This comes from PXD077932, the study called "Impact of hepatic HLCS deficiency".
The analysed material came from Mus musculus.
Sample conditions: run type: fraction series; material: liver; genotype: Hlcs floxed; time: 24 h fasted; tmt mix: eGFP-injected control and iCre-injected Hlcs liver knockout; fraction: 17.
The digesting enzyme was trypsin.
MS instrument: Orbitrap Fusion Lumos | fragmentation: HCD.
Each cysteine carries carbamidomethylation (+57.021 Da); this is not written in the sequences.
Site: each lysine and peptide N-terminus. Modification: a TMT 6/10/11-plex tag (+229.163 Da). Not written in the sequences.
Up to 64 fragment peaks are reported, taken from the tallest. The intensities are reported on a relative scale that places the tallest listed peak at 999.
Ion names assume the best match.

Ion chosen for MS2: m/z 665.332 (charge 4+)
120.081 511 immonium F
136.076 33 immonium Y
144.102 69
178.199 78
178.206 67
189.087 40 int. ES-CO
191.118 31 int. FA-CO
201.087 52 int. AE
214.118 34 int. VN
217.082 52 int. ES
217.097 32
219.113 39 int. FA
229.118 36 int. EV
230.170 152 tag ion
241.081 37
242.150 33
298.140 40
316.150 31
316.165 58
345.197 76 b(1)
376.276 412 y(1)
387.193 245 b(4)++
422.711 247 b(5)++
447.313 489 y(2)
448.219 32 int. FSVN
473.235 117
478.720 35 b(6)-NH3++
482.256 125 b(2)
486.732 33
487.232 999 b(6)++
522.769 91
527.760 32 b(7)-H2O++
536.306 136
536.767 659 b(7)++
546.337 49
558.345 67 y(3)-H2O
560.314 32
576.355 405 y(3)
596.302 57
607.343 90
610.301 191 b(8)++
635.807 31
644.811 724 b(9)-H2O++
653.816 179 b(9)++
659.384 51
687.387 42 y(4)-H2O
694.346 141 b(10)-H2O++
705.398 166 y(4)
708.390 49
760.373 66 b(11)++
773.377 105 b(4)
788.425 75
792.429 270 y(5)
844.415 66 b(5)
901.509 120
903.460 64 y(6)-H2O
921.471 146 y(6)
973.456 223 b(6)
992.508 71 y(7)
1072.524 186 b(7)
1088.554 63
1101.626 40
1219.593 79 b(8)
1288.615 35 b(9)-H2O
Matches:
* N(deam)HYQAEVFSVNFAESEEAK [0.99]
PTMs: deamidation on N1; Molecular formula: C113[13C]8H178N26[15N]2O39; Theoretical neutral mass: 2657.3015 Da; Bonds covered: 16 of 18; Observed mass: 2657.299 Da; Stretches of unproven order: Y3-Q4, V10-N11